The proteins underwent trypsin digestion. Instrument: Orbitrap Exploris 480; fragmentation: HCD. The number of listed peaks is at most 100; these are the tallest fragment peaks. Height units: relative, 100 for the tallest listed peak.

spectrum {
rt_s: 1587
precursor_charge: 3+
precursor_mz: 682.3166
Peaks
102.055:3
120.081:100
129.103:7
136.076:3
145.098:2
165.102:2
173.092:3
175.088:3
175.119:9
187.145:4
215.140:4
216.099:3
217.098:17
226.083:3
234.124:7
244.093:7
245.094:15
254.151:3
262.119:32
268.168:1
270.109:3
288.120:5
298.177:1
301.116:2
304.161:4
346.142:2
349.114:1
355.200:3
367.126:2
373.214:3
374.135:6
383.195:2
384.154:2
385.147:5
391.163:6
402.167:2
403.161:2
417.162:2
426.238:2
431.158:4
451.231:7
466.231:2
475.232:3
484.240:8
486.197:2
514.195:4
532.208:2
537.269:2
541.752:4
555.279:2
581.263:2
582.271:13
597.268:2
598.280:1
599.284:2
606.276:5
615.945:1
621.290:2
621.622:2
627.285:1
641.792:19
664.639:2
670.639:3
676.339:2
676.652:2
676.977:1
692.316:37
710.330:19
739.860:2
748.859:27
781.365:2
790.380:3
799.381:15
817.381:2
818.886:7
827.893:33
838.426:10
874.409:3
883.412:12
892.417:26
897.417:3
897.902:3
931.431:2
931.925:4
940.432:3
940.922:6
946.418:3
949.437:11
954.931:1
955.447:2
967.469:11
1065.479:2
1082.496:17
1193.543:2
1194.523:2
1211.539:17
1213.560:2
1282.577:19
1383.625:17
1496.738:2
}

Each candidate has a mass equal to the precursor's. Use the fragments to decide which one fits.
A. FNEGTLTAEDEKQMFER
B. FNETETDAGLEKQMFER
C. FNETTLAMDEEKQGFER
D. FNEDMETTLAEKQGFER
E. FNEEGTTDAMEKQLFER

Selected: A, FNEGTLTAEDEKQMFER. The number of matched b and y ions is 23 for A, 13 for B, 8 for C, 8 for D and 8 for E.

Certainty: very strong
Annotated peaks:
y1 +R	175.12
y2 +E	304.16
y3 +F	451.23
y4 +M	582.27
y5 +Q	710.33
y6 +K	838.43
y7 +E	967.47
y7(2+)	484.24
y8 +D	1082.50
y8(2+)	541.75
y9 +E	1211.54
y9(2+)	606.28
y10 +A	1282.58
y10(2+)	641.79
y11 +T	1383.63
y11(2+)	692.32
y12(2+) +L	748.86
y13(2+) +T	799.38
y14(2+) +G	827.89
y15(2+) +E	892.42
y16(2+) +N	949.44
b2 +FN	262.12
b3 +E	391.16
y7-H2O(2+)	475.23
y8-NH3	1065.48
y9-NH3	1194.52
y9-H2O(2+)	597.27
y12-H2O(2+)	739.86
y13-H2O(2+)	790.38
y14-H2O(2+)	818.89
y15-H2O(2+)	883.41
y16-H2O(2+)	940.43
y16-NH3(2+)	940.92
b2-NH3	245.09
b3-NH3	374.14
b4-NH3	431.16
b5-NH3	532.21
b8-NH3	817.38
b9-NH3	946.42
a2	234.12
internal TA-CO	145.10
internal TA	173.09
internal TL-CO	187.15
internal TL	215.14
internal NE-CO	216.10
internal NE-H2O	226.08
internal NE	244.09
internal EGT-H2O	270.11
internal EGT	288.12
internal NEG	301.12
internal TAED	417.16
immonium E	102.06
immonium F	120.08